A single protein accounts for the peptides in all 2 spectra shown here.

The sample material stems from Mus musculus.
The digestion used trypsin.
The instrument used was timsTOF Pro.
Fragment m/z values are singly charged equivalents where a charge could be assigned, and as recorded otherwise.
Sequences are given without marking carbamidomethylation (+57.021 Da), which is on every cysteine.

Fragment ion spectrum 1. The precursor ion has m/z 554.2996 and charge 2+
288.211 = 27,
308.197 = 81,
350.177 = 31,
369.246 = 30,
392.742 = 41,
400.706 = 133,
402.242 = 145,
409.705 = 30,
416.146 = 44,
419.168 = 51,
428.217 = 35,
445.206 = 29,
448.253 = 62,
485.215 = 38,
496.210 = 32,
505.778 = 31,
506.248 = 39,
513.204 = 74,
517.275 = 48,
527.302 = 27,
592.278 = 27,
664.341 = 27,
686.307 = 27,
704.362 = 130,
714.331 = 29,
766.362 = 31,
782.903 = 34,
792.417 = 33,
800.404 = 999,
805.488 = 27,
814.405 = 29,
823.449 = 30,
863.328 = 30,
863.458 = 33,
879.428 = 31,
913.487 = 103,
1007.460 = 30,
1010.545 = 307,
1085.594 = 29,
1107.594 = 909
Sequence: PPIPWDNLR
Match probability: 99%
Next best: none close
Fragment matches: {"800.404": "y6", "1107.594": "prec", "1010.545": "y8", "402.242": "y3", "400.706": "y6++", "913.487": "y7", "308.197": "b3", "517.275": "y4", "505.778": "y8++"}

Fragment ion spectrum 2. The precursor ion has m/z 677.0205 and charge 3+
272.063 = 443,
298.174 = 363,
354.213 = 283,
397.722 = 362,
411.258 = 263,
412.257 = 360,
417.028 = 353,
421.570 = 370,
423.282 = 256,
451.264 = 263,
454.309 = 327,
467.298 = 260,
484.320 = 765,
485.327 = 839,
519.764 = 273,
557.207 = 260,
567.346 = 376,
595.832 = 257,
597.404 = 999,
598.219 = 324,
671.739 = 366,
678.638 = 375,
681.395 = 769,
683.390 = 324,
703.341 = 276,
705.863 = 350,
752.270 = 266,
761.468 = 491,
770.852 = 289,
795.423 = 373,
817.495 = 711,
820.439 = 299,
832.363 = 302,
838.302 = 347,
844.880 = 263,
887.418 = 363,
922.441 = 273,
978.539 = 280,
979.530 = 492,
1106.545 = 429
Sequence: PSIIGVNNQECGYILPVR
Match probability: 99%
Next best: none close
Fragment matches: {"597.404": "y5", "681.395": "b7", "484.320": "y4", "817.495": "y7", "1106.545": "y9", "567.346": "b6", "795.423": "b8", "298.174": "b3", "354.213": "y3-NH3", "411.258": "b4", "467.298": "y4-NH3"}

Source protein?
Carboxylesterase 5A (Ces5a, Q6AW46).

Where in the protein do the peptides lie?
PPIPWDNLR (77-85), PSIIGVNNQECGYILPVR (336-353).

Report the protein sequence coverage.
5% of the sequence (27 out of 575 residues).